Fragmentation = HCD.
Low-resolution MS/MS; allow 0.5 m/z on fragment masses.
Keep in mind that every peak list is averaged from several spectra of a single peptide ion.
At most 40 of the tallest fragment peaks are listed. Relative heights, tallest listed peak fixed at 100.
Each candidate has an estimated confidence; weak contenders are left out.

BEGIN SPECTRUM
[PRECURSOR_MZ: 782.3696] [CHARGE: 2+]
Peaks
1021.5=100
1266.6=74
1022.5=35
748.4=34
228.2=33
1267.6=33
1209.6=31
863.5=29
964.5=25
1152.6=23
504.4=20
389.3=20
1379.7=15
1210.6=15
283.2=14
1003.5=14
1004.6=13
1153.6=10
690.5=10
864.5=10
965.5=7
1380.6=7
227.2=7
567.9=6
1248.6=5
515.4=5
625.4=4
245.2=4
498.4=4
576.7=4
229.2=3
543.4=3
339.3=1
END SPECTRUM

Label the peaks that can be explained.
389.3 [y3 +LTR] | 504.4 [y4 +D] | 748.4 [y6 +ED] | 863.5 [y7 +D] | 964.5 [y8 +T] | 1021.5 [y9 +G] | 1152.6 [y10 +M] | 576.7 [y10^2] | 1209.6 [y11 +G] | 1266.6 [y12 +G] | 1379.7 [y13 +L] | 690.5 [y13^2] | 543.4 [b6] | 1003.5 [y9-H2O] | 567.9 [y10-H2O^2] | 1248.6 [y12-H2O] | 515.4 [a6] | 864.5 [y7 13C] | 965.5 [y8 13C] | 1022.5 [y9 13C] | 1153.6 [y10 13C] | 1210.6 [y11 13C] | 1267.6 [y12 13C] | 1380.6 [y13 13C]

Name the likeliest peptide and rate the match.
LALGGMGTDEDDLTR
How sure: 99%

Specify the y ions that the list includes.
y3, y4, y6, y7, y8, y9, y10, y11, y12 and y13.

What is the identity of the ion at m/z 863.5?
Ion y7 is the peak at m/z 863.5: the last 7 residues (DEDDLTR), charge 1+.